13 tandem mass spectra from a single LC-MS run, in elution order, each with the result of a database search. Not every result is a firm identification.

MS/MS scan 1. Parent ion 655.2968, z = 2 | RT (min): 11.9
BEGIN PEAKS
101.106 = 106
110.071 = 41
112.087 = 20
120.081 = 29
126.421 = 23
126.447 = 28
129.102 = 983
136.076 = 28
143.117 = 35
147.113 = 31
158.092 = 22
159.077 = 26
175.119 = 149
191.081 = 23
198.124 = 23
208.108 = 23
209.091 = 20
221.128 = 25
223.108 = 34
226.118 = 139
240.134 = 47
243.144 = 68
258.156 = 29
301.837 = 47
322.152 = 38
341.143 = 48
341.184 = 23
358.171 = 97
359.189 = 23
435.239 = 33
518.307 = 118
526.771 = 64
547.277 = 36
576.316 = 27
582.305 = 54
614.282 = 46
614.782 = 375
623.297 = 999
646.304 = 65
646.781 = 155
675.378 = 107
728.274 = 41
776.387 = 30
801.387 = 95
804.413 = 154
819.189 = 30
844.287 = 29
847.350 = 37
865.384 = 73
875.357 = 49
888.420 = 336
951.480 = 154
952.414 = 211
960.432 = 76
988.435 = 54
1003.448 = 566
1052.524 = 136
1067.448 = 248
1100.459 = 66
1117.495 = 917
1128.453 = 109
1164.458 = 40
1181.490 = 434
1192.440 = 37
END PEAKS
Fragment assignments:
101.106  a1
112.087  R-NH3 immonium
120.081  F immonium
158.092  y1-NH3
175.119  y1
226.118  b2-NH3
243.144  b2
258.156  y2-CH4SO
322.152  y2
341.143  b3-NH3
358.171  b3
435.239  y3
518.307  y4-CH4SO
582.305  y4
623.297  p-CH4SO 2+
646.781  p-NH3 2+
728.274  b7
801.387  y7-CH4SO
865.384  y7
875.357  b8
888.420  y8-CH4SO
952.414  y8
988.435  b9
1003.448  y9-CH4SO
1067.448  y9
1117.495  y10-CH4SO
1164.458  y10-NH3
1181.490  y10
Candidates:
1. KNDSN[-17.0265]GEFIM[+15.9949]R | 0.70

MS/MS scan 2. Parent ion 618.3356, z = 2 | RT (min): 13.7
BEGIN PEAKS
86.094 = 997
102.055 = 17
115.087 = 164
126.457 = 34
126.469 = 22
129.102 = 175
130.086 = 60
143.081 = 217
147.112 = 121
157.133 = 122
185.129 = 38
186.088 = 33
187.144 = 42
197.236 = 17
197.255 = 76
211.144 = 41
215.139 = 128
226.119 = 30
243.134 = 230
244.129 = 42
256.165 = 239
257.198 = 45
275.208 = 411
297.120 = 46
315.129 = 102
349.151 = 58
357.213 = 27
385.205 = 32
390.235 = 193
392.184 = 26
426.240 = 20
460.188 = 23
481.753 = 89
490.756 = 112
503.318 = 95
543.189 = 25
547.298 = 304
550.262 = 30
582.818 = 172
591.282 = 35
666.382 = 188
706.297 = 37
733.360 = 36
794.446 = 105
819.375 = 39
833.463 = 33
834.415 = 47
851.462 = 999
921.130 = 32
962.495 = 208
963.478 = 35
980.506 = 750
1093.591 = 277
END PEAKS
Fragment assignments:
102.055  E immonium
115.087  a2
129.102  y1-H2O
130.086  y1-NH3
143.081  b2
147.112  y1
157.133  int. AI-CO
185.129  int. AI
186.088  int. GQ
215.139  int. IE-CO
243.134  int. IE
244.129  int. DK
256.165  b3
257.198  y2-H2O
275.208  y2
297.120  int. EGQ-H2O
315.129  int. EGQ
349.151  int. GQY
357.213  a4
385.205  b4
390.235  y3
392.184  int. YID
481.753  y8-H2O 2+
490.756  y8 2+
503.318  y4
547.298  y9 2+
582.818  y10 2+
666.382  y5
733.360  b7
794.446  y6
851.462  y7
962.495  y8-H2O
963.478  y8-NH3
980.506  y8
1093.591  y9
Candidates:
1. AAIEGQYIDKK | 0.99
Calculated mass: 1234.6558 Da
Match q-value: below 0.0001
Species: Sordaria macrospora
Termini: one end was not made by the enzyme

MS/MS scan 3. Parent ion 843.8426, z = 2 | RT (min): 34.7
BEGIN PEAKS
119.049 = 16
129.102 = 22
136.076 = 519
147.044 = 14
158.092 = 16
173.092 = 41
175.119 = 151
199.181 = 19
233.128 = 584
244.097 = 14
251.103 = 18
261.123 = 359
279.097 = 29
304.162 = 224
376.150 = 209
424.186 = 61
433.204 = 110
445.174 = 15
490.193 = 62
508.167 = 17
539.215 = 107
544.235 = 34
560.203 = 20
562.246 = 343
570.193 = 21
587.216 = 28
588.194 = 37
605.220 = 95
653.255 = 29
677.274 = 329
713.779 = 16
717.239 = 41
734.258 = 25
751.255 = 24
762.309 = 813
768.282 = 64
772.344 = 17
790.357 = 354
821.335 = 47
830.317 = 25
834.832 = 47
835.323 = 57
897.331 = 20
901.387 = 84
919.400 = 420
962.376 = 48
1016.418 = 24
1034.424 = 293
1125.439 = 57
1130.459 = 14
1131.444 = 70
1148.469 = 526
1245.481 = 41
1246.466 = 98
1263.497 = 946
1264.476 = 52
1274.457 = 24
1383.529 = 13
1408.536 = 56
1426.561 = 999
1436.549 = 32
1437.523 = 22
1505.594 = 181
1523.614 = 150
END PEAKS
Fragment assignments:
136.076  Y immonium
158.092  y1-NH3
175.119  y1
233.128  a2
251.103  int. YD-CO
261.123  b2
279.097  int. YD
304.162  y2
376.150  int. PYD
424.186  b3
433.204  y3
490.193  int. PYDN
508.167  int. YDND
539.215  b4
544.235  y4-H2O
562.246  y4
605.220  int. PYDND
653.255  b5
677.274  y5
713.779  y11 2+
734.258  int. PYDNDE
751.255  b6-NH3
762.309  y12 2+
768.282  b6
772.344  y6-H2O
790.357  y6
834.832  p-H2O 2+
835.323  p-NH3 2+
897.331  b7
901.387  y7-H2O
919.400  y7
1016.418  y8-H2O
1034.424  y8
1125.439  b9
1130.459  y9-H2O
1131.444  y9-NH3
1148.469  y9
1245.481  y10-H2O
1246.466  y10-NH3
1263.497  y10
1383.529  b11
1426.561  y11
1505.594  y12-H2O
1523.614  y12
Candidates:
1. YPYDNDELDEEER | 0.99
Calculated mass: 1685.6693 Da
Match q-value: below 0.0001
Species: Sordaria macrospora
Termini: one end was not made by the enzyme

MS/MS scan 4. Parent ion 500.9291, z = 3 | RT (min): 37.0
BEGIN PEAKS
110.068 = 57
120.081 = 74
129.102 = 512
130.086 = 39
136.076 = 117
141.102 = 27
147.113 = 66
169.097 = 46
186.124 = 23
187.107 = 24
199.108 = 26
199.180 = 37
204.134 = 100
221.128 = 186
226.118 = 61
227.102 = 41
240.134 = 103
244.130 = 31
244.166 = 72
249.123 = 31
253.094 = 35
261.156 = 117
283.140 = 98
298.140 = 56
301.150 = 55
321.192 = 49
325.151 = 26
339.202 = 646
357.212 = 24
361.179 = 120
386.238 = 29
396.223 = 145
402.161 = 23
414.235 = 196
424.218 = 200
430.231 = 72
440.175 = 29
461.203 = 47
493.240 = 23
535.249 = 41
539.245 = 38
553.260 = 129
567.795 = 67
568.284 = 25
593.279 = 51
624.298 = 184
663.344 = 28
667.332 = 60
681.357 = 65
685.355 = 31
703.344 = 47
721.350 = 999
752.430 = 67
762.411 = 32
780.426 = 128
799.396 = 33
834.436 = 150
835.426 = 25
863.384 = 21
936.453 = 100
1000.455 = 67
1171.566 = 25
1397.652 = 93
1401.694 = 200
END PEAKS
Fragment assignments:
129.102  y1-H2O
130.086  y1-NH3
136.076  Y immonium
147.113  y1
169.097  a2
186.124  y2-H2O
187.107  y2-NH3
204.134  y2
226.118  a3
244.130  y3-NH3
261.156  y3
298.140  int. PAE
301.150  int. GDK
325.151  int. D[-18.0106]GLG
357.212  int. DKL
361.179  y7 2+
396.223  a5
414.235  int. LGDK
424.218  b5
430.231  b9-H2O 2+
461.203  int. PAEY
535.249  y5-H2O
539.245  b6
553.260  y5
567.795  y11 2+
624.298  y6
667.332  b7
703.344  y7-H2O
721.350  y7
752.430  a8
762.411  b8-H2O
780.426  b8
834.436  y8
1401.694  y14
Candidates:
1. VD[-18.0106]GLGDKLPAEYGGK | 0.80

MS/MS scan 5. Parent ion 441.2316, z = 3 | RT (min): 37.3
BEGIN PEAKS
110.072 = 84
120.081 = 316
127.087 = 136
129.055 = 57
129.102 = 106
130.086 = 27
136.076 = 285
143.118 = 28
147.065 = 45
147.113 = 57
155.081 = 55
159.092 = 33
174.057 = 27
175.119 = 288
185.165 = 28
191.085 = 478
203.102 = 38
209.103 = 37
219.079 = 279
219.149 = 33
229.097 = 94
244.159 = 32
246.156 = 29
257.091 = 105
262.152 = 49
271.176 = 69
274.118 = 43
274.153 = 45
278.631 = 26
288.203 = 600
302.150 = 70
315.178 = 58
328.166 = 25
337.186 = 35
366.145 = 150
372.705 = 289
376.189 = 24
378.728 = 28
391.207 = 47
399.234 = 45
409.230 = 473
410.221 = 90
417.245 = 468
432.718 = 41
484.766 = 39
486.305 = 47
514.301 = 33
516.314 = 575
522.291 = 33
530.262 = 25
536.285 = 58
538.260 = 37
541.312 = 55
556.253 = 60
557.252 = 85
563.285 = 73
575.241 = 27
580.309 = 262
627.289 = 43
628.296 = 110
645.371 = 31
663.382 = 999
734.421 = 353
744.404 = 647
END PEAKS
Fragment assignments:
110.072  H immonium
136.076  Y immonium
175.119  y1
209.103  b2
271.176  y2-NH3
278.631  b5 2+
288.203  y2
391.207  b4-H2O
399.234  y3-H2O
417.245  y3
556.253  b5
557.252  b5 iso1
563.285  y4-NH3
580.309  y4
627.289  b6
628.296  b6 iso1
Candidates:
1. AHSLM[+15.9949]ALYEIR picked at isotope +2 | 0.99
Calculated mass: 1318.6704 Da
Species: Sordaria macrospora

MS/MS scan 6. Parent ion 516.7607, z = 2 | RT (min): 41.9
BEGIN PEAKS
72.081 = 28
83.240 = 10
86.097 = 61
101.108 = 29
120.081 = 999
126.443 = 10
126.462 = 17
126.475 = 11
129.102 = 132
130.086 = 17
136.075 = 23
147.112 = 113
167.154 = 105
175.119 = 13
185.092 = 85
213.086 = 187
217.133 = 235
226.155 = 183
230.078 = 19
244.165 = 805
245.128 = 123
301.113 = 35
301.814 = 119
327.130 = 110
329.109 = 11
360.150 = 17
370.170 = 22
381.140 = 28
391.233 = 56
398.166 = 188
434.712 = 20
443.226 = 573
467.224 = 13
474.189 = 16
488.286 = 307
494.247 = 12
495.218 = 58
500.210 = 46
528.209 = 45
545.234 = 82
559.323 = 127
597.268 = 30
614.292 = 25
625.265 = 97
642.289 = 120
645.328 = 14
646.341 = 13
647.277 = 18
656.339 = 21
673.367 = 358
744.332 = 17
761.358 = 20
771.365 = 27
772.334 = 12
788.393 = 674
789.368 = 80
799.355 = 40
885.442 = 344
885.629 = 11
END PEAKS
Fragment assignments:
101.108  K immonium
120.081  F immonium
129.102  y1-H2O
130.086  y1-NH3
147.112  y1
185.092  int. PD-CO
213.086  int. PD
217.133  a2
226.155  y2-H2O
230.078  int. DN
244.165  y2
245.128  b2
301.113  int. DNA
327.130  int. PDN
360.150  b3
391.233  y3
398.166  int. PDNA
434.712  y8-NH3 2+
443.226  y8 2+
488.286  y4
495.218  int. PDNAP
528.209  b5-NH3
545.234  b5
559.323  y5
614.292  a6
625.265  b6-NH3
642.289  b6
656.339  y6-NH3
673.367  y6
771.365  y7-NH3
772.334  b7-NH3
788.393  y7
885.442  y8
Candidates:
1. FPDNAPFPK | 0.99
Calculated mass: 1031.5076 Da
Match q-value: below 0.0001
Species: Sordaria macrospora
Termini: one end was not made by the enzyme

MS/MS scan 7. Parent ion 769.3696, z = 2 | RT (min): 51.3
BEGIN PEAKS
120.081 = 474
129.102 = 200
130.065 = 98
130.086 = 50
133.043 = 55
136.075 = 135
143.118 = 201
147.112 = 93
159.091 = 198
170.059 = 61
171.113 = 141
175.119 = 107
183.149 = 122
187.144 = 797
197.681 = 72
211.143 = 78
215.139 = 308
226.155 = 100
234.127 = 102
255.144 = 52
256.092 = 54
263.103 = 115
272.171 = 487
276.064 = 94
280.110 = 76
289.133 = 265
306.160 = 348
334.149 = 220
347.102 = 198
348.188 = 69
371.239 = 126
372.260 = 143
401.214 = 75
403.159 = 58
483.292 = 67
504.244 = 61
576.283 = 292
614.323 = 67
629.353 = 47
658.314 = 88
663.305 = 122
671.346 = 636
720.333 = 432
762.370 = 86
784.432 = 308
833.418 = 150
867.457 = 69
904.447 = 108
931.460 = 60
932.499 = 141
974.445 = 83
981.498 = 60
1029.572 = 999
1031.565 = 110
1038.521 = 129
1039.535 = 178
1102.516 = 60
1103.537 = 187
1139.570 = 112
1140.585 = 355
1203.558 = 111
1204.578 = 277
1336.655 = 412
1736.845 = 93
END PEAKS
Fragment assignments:
120.081  F immonium
159.091  W immonium
175.119  y1
255.144  y2-NH3
272.171  y2
306.160  a2
334.149  b2
371.239  y3
614.323  y5
671.346  y6
784.432  y7
931.460  y8
1102.516  y10
1139.570  y11-CH4SO
1203.558  y11
Candidates:
1. WFTGNM[+15.9949]IGNEVPR picked at isotope +1 | 0.99
Calculated mass: 1535.7191 Da
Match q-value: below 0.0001
Species: Sordaria macrospora

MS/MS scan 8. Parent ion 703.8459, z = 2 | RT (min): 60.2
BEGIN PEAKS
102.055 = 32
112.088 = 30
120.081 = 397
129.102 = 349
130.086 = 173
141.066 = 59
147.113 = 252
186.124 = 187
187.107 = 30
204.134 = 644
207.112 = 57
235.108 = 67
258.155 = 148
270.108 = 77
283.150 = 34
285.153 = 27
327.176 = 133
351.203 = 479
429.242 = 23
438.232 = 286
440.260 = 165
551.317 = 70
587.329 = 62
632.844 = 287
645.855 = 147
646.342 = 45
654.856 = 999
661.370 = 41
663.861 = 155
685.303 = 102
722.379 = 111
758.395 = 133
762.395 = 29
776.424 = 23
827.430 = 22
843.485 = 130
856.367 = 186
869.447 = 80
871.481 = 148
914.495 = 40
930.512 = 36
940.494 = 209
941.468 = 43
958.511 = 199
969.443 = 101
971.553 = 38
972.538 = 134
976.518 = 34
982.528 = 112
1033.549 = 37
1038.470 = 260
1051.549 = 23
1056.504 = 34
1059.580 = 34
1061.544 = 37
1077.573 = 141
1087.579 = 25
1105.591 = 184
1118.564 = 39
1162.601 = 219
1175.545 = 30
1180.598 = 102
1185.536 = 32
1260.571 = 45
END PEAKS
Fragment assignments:
112.088  R-NH3 immonium
120.081  F immonium
129.102  y1-H2O
130.086  y1-NH3
147.113  y1
186.124  y2-H2O
187.107  y2-NH3
204.134  y2
207.112  int. SF-CO
235.108  int. SF
258.155  b2
285.153  int. GNL
327.176  b3-H3PO4
351.203  y3
438.232  y4
440.260  b4-H3PO4
551.317  y5
587.329  b5-H3PO4
654.856  p-H3PO4 2+
685.303  b5
722.379  y7
758.395  b7-H3PO4
856.367  b7
869.447  y8
871.481  b8-H3PO4
958.511  b9-H3PO4
969.443  b8
982.528  y9
1038.470  b9-H2O
1051.549  y10-H3PO4
1162.601  b11-H3PO4
1185.536  b10-H2O
1260.571  b11
Candidates:
1. RTS[+79.9663]LFGNLSFGK | 0.98
Calculated mass: 1405.6755 Da
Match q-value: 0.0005
Species: Sordaria macrospora

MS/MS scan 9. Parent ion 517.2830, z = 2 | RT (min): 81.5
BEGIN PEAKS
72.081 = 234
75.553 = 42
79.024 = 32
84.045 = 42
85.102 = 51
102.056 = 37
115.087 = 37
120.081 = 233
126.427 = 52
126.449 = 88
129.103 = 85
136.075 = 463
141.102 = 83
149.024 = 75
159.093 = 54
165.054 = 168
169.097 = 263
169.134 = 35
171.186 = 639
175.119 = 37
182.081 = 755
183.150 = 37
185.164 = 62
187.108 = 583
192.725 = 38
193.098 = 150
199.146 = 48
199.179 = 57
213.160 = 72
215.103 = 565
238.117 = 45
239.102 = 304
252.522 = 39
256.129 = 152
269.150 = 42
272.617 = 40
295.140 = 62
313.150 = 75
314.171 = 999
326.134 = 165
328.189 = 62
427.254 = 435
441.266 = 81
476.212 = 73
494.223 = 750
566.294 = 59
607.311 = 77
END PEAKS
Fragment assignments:
72.081  V immonium
136.075  Y immonium
141.102  int. PA-CO
169.097  int. PA
182.081  y1
185.164  int. VL-CO
187.108  a2
199.146  int. VV
213.160  int. VL
215.103  b2
238.117  int. PAS-H2O
239.102  y2
256.129  int. PAS
313.150  int. PASG
314.171  b3
326.134  y3
427.254  b4
476.212  y5-H2O
494.223  y5
607.311  y6
Candidates:
1. DVVLLPASGY | 0.99
Calculated mass: 1032.5492 Da
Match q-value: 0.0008
Species: Sordaria macrospora
Termini: one end was not made by the enzyme

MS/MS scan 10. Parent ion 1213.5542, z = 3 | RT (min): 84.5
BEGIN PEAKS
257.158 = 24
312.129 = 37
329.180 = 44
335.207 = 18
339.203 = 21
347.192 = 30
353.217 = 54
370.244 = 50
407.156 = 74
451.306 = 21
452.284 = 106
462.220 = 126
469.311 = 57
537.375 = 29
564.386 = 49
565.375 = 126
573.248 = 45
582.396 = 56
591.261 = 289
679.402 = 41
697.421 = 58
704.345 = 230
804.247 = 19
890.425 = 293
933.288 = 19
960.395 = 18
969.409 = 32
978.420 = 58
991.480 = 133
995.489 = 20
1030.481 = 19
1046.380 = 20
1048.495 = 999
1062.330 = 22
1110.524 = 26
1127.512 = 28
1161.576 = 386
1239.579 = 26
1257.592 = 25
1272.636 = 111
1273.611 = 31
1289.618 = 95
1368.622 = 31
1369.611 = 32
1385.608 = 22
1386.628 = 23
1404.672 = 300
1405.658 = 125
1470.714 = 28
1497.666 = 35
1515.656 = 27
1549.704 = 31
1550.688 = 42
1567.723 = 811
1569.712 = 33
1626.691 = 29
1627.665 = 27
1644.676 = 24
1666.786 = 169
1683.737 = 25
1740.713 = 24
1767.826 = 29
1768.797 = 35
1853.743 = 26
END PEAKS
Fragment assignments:
257.158  b2
329.180  y3-H2O
347.192  y3
353.217  b3-NH3
370.244  b3
407.156  int. YDQ
451.306  b4-H2O
452.284  b4-NH3
462.220  y4
469.311  b4
564.386  b5-H2O
565.375  b5-NH3
573.248  y5-H2O
582.396  b5
591.261  y5
679.402  b6-H2O
697.421  b6
704.345  y6
890.425  y7
978.420  b18-NH3 2+
991.480  y8
995.489  b9-NH3
1030.481  y9-H2O
1048.495  y9
1110.524  b10-NH3
1127.512  y20 2+
1161.576  y10
1239.579  b11-NH3
1289.618  y11
1368.622  b12-NH3
1386.628  y12-H2O
1404.672  y12
1497.666  b13-NH3
1549.704  y13-H2O
1550.688  y13-NH3
1567.723  y13
1626.691  b14-NH3
1666.786  y14
1683.737  b15-NH3
1740.713  b16-NH3
1767.826  y15
Candidates:
1. QKLVLN[+0.9840]GEEDEEEEGGNTVYDQLGTWIEDEAK | 0.90
Calculated mass: 3637.6431 Da
Species: Sordaria macrospora

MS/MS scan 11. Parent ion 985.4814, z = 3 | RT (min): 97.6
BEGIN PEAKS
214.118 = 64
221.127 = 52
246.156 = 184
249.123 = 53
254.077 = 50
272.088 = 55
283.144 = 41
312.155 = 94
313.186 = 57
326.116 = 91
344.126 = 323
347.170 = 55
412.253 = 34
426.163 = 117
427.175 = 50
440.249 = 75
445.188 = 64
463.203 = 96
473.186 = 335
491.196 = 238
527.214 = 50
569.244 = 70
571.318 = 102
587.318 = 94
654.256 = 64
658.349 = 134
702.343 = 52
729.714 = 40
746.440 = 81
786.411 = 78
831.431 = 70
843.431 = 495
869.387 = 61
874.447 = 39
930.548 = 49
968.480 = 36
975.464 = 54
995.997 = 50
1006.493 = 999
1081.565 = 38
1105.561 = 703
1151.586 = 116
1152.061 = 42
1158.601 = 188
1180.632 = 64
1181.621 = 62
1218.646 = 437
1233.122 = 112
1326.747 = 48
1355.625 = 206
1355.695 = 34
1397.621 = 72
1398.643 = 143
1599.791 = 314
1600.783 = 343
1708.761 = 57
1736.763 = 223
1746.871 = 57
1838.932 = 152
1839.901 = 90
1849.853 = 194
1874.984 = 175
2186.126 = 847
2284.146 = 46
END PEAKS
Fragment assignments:
221.127  int. TF-CO
246.156  y2
249.123  int. TF
312.155  int. DPV
326.116  b3-H2O
344.126  b3
426.163  int. FYD
440.249  int. PVDK
463.203  a4
473.186  b4-H2O
491.196  b4
527.214  int. TFYD
571.318  y5
587.318  int. PVDKF
654.256  b5
658.349  y6
786.411  y7
843.431  y8
1006.493  y9
1105.561  y10
1218.646  y11
1355.695  y12
1736.763  b14
1746.871  y15
1849.853  b15
1874.984  y16
2186.126  y19
2284.146  y20-NH3
Candidates:
1. C[+39.9949]VTFYDPVDKFPFHLVYGQSPVEAR | 0.70

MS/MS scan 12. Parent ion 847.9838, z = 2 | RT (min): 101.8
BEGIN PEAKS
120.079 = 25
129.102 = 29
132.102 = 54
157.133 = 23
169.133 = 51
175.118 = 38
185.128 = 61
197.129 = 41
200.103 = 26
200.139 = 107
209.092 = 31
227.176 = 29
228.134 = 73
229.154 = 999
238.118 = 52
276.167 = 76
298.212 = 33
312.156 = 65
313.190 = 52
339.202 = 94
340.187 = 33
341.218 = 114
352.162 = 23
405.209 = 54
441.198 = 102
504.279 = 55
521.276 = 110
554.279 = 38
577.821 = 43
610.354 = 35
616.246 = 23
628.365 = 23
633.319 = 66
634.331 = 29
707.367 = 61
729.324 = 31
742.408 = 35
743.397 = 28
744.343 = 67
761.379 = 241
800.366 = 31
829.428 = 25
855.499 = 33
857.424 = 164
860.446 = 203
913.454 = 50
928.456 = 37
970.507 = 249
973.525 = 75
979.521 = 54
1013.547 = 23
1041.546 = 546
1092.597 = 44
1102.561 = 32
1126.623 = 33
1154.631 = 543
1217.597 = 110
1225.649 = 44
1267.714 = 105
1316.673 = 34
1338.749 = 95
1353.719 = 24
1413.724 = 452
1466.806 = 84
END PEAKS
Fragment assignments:
132.102  y1
157.133  int. LA-CO
185.128  int. LA
200.103  int. AQ
227.176  int. IL
229.154  y2
298.212  int. ILA
313.190  int. LAQ
339.202  y3-H2O
340.187  y3-NH3
521.276  b9 2+
577.821  b10 2+
744.343  b6
829.428  a7
857.424  b7
970.507  b8
1013.547  a9
1041.546  b9
1154.631  b10
1267.714  b11
1338.749  b12
1466.806  b13
Candidates:
1. KIEDEEILAILAQPL | 0.99
Calculated mass: 1693.9502 Da
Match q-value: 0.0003
Species: Sordaria macrospora
Termini: one end was not made by the enzyme

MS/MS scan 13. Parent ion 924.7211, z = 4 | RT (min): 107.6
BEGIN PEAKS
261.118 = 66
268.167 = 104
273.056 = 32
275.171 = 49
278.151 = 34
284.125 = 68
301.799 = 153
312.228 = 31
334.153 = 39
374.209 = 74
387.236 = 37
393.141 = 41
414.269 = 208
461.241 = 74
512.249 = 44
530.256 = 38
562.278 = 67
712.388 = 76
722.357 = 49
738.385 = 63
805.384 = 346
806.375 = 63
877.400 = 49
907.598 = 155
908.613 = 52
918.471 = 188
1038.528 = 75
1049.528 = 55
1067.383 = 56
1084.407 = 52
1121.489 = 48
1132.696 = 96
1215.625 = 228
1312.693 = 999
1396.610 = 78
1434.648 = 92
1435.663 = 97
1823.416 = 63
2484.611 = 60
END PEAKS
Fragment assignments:
268.167  int. PAV
275.171  y2
284.125  int. DPA
312.228  b3
374.209  int. PYL
393.141  int. NYD
461.241  y4
562.278  y5
712.388  b7
805.384  y7
918.471  y8
1215.625  y11
1312.693  y12
Candidates:
1. VIVN[+0.9840]GVEYQNYDPAVFPYLSNPPTVIGWTADQK | 0.60
2. VIVNGVEYQNYDPAVFPYLSNPPTVIGWTADQK picked at isotope +1 | 0.30
A deamidated peptide is hard to tell from a heavier isotope of the unmodified one.
Species: Sordaria macrospora

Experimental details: Origin (species): Sordaria macrospora. Proteogenomics study refining the genome annotation of the model fungus Sordaria macrospora by combining database searches, six-frame translation and de novo peptide sequencing. Wild-type mycelium was grown in different media (BMM, CM, SWG) and for different times (2 to 7 days) to cover developmental and physiological states, including detection of A-to-I RNA editing events. Conditions of this sample: strain: R19027 (wild type); genotype: wild type; genome: PRJNA391581; material: mycelium; time: 7 days; medium: BMM liquid medium; method: trypsin digestion, pH 8. Digestion: trypsin.